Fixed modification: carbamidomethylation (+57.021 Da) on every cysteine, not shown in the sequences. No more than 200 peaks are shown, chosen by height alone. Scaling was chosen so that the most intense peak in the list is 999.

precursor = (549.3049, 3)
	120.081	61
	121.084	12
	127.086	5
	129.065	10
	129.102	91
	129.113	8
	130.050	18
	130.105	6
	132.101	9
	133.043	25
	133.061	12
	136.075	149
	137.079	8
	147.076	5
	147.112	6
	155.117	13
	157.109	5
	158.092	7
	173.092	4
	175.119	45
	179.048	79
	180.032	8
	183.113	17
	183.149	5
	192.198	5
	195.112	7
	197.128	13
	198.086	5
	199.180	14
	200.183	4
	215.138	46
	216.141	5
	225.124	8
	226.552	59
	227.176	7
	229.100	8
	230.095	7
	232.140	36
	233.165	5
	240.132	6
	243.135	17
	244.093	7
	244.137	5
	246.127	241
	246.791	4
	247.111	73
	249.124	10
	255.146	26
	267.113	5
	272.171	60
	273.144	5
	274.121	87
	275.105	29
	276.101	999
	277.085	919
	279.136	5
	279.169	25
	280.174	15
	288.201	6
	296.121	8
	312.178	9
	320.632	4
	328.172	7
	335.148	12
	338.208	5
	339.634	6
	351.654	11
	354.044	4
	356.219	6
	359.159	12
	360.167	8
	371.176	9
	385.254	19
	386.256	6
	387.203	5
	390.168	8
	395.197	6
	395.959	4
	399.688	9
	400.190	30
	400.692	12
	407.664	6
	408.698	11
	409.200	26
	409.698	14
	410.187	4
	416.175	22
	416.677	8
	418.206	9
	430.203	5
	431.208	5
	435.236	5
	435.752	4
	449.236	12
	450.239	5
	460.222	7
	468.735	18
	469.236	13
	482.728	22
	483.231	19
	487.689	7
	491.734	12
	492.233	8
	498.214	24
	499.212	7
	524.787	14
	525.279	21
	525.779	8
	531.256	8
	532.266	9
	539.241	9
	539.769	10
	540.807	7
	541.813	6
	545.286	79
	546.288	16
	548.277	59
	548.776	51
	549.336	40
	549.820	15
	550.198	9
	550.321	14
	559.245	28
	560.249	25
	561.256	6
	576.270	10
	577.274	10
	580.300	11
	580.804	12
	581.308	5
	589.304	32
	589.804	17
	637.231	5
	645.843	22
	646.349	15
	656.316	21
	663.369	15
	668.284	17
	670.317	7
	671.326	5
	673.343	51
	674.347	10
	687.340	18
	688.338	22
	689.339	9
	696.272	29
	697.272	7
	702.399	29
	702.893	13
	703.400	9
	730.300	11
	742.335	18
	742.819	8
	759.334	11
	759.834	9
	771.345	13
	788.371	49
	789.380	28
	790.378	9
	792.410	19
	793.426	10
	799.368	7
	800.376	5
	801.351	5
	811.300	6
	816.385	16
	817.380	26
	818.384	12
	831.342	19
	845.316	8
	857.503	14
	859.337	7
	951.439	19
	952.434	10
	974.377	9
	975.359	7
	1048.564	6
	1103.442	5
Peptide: EILLEGAKETIHHR - high, 90%
Modified residues: none
Calculated mass: 1644.8948 Da
Mass error: -1.1 ppm
Explained intensity: 9%
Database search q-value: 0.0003
Protein: Alanine--glyoxylate aminotransferase family protein (CBS1_01050, A0ABX5QQ07)
Organism: Fervidobacterium changbaicum
Neutral mass: 1644.893 Da
Specificity: one end was not made by the enzyme
Residues the ladder does not order: E1-I2, G6-K8, T10-I11
Assignments:
- Imm-R, 129.113
- y_1-H2O, 157.109
- y_1-NH3, 158.092
- y_1, 175.119
- a_2, 215.138
- a_2 iso1, 216.141
- y_3^2, 225.124
- b_2, 243.135
- b_2 iso1, 244.137
- y_2, 312.178
- b_3-H2O, 338.208
- b_3, 356.219
- y_3, 449.236
- y_3 iso1, 450.239
- y_9^2, 524.787
- y_4-NH3, 545.286
- y_4-NH3 iso1, 546.288
- y_10-H2O^2, 580.300
- y_10-NH3^2, 580.804
- y_10-NH3^2 iso1, 581.308
- y_10^2, 589.304
- y_10^2 iso1, 589.804
- y_11^2, 645.843
- y_11^2 iso1, 646.349
- y_5, 663.369
- y_12^2, 702.399
- y_6, 792.410
- y_9, 1048.564

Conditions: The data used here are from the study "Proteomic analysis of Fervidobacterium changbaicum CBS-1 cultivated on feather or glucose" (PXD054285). Sample species: Fervidobacterium changbaicum. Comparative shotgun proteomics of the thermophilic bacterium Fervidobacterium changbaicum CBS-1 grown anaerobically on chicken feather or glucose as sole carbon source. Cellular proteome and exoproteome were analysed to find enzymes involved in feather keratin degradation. Sample conditions: strain: CBS-1; genome: CP026721. enzyme=trypsin. The experiment used Orbitrap Exploris 480 as its mass spectrometer.